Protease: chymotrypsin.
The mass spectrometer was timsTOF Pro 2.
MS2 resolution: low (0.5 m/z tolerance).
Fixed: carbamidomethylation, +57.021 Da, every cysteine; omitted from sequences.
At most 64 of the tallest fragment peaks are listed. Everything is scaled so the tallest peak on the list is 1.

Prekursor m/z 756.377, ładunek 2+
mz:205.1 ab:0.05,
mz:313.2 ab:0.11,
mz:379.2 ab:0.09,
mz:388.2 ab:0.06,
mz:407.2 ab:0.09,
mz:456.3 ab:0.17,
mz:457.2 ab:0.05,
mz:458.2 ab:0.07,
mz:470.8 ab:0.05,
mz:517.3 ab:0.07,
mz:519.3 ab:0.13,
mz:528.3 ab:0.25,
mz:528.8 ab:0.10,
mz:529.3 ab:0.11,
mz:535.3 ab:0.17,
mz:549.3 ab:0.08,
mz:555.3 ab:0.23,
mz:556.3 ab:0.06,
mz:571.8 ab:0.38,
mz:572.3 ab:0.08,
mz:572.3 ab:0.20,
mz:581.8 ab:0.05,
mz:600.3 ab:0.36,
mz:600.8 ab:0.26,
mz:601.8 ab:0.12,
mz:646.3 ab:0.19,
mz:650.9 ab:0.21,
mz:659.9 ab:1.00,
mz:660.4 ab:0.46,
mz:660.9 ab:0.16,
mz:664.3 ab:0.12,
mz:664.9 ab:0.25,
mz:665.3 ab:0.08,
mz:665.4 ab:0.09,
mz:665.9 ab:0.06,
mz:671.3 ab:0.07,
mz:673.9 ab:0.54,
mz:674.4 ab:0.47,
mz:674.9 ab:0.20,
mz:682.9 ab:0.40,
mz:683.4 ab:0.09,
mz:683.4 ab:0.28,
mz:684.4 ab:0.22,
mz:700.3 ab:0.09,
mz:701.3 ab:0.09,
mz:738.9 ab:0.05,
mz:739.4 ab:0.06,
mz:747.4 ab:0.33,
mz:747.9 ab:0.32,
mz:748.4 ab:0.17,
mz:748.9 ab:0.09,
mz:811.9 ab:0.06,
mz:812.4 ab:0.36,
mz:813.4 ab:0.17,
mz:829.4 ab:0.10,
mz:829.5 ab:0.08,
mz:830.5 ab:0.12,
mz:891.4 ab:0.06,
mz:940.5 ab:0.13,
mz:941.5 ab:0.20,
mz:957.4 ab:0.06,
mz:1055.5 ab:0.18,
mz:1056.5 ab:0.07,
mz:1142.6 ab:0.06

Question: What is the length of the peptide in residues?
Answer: It has 13 residues.

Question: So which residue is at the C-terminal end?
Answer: Phenylalanine, i.e. F.

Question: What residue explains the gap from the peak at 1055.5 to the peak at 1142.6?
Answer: The gap is 87.1, which matches serine (S), residue mass 87.0.

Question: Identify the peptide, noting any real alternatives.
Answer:
1) VAERVQEKDSGFF 99%

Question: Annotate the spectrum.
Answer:
y2	313.2
b4	456.3
y4	457.2
b5	555.3
b5 M+1	556.3
b10++	571.8
y5	572.3
b11++	600.3
y11++	671.3
b12++	673.9
b6	683.4
y6	700.3
p-H2O++	747.4
b7	812.4
b7 M+1	813.4
y7	829.4
b8	940.5
y8	957.4
b9	1055.5
b10	1142.6

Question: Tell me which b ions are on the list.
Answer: b4, b5, b6, b7, b8, b9, b10, b11 and b12.